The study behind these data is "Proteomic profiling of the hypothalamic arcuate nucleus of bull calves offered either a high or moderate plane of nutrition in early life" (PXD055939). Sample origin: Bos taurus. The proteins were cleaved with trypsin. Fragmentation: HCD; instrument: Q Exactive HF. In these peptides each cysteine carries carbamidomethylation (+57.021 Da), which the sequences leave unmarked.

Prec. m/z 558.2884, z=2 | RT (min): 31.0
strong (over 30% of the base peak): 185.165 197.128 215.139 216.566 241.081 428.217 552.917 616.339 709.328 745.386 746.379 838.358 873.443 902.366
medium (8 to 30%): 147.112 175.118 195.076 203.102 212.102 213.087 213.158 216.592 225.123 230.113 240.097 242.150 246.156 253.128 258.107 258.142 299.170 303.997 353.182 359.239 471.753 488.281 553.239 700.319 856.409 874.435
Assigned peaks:
175.118,y1
215.139,a2
225.123,b2-H2O
246.156,y2
353.182,b3-H2O
359.239,y3
428.217,y7-H2O++
488.281,y4
616.339,y5
745.386,y6
856.409,y7-NH3
873.443,y7
Suggested sequence: ELQEQELAR, almost certain, 99%
Error: +0.4 ppm
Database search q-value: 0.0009
Protein: Ciliary rootlet coiled-coil, rootletin (CROCC, E1BBS9)
Residues: 352-360
Organism: Bos taurus
Residues the ladder does not order: E1-L2